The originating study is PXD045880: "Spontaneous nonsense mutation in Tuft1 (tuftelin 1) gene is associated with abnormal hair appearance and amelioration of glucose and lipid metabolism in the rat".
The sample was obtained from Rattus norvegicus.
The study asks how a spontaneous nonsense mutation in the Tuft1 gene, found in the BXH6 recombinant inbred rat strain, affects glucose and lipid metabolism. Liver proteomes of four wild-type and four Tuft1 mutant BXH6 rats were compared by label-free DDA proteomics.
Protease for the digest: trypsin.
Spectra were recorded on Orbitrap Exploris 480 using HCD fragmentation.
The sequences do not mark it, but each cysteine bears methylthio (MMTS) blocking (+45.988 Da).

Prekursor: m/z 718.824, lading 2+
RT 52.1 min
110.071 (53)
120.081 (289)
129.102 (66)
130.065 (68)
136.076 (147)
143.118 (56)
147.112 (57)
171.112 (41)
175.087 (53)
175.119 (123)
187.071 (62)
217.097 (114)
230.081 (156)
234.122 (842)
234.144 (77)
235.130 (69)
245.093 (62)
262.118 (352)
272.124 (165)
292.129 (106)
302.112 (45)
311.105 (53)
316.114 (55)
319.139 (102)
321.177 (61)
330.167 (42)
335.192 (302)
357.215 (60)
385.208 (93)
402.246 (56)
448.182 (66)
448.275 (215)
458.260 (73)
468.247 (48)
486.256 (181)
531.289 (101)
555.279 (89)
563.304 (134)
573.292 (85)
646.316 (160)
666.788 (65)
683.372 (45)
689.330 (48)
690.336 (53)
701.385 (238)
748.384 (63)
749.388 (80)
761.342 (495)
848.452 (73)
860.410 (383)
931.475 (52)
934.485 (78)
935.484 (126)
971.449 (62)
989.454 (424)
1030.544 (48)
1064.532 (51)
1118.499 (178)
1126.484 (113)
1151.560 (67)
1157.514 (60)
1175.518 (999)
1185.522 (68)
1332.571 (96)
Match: NFGEEVDDENLR
Assignment confidence: almost certain, 99%
PTMs: none; Molecular formula: C59H89N17O25; Calculated monoisotopic mass: 1435.6216 Da; Bond coverage: 9 of 11; Neutral mass: 1435.633 Da; Order taken from the database: N1-F2, N10-L11
Identified fragments: 175.12 = y1 +R | 402.25 = y3 +NL | 531.29 = y4 +E | 646.32 = y5 +D | 761.34 = y6 +D | 860.41 = y7 +V | 989.45 = y8 +E | 1118.50 = y9 +E | 1175.52 = y10 +G | 262.12 = b2 +NF | 319.14 = b3 +G | 448.18 = b4 +E | 971.45 = y8-H2O | 1157.51 = y10-H2O | 245.09 = b2-NH3 | 302.11 = b3-NH3 | 234.12 = a2 | 187.07 = internal GE | 316.11 = internal GEE | 120.08 = imm. F